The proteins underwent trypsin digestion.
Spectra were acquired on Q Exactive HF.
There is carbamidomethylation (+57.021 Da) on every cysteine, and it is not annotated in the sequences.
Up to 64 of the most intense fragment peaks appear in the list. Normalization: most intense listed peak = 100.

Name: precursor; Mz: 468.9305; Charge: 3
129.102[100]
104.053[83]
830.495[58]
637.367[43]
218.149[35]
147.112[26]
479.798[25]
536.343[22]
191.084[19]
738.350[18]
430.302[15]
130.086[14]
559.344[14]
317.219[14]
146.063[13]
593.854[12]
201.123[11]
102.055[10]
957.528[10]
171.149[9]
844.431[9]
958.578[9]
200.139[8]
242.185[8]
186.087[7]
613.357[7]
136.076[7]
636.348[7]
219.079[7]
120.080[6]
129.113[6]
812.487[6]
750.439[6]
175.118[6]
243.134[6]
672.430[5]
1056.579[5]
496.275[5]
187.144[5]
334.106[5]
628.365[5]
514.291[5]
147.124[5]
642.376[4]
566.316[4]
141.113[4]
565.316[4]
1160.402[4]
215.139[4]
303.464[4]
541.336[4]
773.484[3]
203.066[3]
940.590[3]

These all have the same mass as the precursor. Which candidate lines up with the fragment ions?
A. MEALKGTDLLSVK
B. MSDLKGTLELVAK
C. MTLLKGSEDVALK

Option: B; peptide: MSDLKGTLELVAK.

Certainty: very high, 99%
Matched peaks:
  102.06 Imm-E
  104.05 Imm-M
  129.10 y_1-H2O
  130.09 y_1-NH3
  147.11 y_1
  187.14 int. TL-CO
  191.08 a_2
  200.14 y_2-H2O
  201.12 y_2-NH3
  203.07 int. SD
  215.14 int. TL
  218.15 y_2
  219.08 b_2
  242.19 int. LK
  243.13 int. LE
  317.22 y_3
  334.11 b_3
  430.30 y_4
  479.80 y_9++
  536.34 y_10++
  541.34 y_5-H2O
  559.34 y_5
  593.85 y_11++
  628.37 y_12-H2O++
  637.37 y_12++
  672.43 y_6
  773.48 y_7
  812.49 y_8-H2O
  830.50 y_8
  940.59 y_9-H2O